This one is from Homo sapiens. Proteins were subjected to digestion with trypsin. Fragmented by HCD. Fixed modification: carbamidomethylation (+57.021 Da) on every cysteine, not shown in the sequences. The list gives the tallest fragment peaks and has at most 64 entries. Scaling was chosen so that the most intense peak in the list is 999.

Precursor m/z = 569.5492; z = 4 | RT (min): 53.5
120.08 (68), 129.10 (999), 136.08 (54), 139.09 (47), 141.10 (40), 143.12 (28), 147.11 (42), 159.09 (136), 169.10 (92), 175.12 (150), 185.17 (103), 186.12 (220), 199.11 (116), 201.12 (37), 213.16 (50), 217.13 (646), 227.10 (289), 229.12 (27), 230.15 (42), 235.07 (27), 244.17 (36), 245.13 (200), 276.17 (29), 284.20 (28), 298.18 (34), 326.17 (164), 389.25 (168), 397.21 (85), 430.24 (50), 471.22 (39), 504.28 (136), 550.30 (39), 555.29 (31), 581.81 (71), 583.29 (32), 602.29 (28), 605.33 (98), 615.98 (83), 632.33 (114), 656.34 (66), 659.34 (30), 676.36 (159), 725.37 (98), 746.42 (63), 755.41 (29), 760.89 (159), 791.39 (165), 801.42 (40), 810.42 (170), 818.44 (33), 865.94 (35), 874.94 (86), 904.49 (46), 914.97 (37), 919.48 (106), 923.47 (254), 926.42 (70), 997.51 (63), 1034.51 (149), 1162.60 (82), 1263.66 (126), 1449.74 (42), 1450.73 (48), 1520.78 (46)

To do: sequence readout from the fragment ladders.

The neutral mass is 2274.168 Da for the 4+ precursor at m/z 569.5492.

y series, read from the C-terminus, beginning at water plus a proton (19.018):
y1 175.12: +156.10 = R
y2 276.17: +101.05 = T
y3 389.25: +113.08 = L/I
y4 504.28: +115.03 = D
y5 605.33: +101.05 = T
y6 676.36: +71.03 = A
y7 791.39: +115.03 = D
y8 919.48: +128.09 = K
y9 1034.51: +115.03 = D
y10 1162.60: +128.09 = K
y11 1263.66: +101.06 = T
y12 1449.74: +186.08 = W
y13 1520.78: +71.04 = A
Gap between the last y ion and the whole peptide (MH+): 754.39 = a gap, not read here

Reading the b ions from the N-terminus, with a proton (1.007) as the start:
b2 186.12: +185.11 = a gap, perhaps G + K
b4 430.24: +244.12 = a gap, perhaps F + P, or L/I + M
b6 656.34: +226.10 = a gap, perhaps E + P
b7 755.41: +99.07 = V

Combined: [gap 185.11][gap 244.12][gap 226.10]VAWTKDKDATDLTR. These steps give only the mass of each gap. Any L could be I.

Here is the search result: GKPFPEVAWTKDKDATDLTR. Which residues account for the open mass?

185.11 Da is GK, whose residues add up to 185.116.
244.12 Da is PF, whose residues add up to 244.121.
226.10 Da is PE, whose residues add up to 226.095.
Its calculated mass is 2274.164 Da, and the precursor gives 2274.168.

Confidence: very high, 98%
Labelled peaks: F immonium = 120.08, W immonium = 159.09, b2-NH3 = 169.10, y1 = 175.12, b2 = 186.12, int(PE-CO) = 199.11, int(EV-CO) = 201.12, int(PF-CO) = 217.13, int(PE) = 227.10, int(EV) = 229.12, int(TK) = 230.15, int(PF) = 245.13, y2 = 276.17, int(PEV) = 326.17, y3 = 389.25, int(PEVA) = 397.21, b4 = 430.24, int(PFPE) = 471.22, y4 = 504.28, y19++++ = 555.29, y10++ = 581.81, int(PEVAW) = 583.29, y5 = 605.33, y16+++ = 615.98, y11++ = 632.33, b6 = 656.34, y6-NH3 = 659.34, y6 = 676.36, y12++ = 725.37, b7 = 755.41, y13++ = 760.89, y7 = 791.39, y14-H2O++ = 801.42, y14++ = 810.42, y15-H2O++ = 865.94, y15++ = 874.94, y16-NH3++ = 914.97, y8 = 919.48, y16++ = 923.47, y9 = 1034.51, y10 = 1162.60, y11 = 1263.66, y12 = 1449.74, y12 iso1 = 1450.73, y13 = 1520.78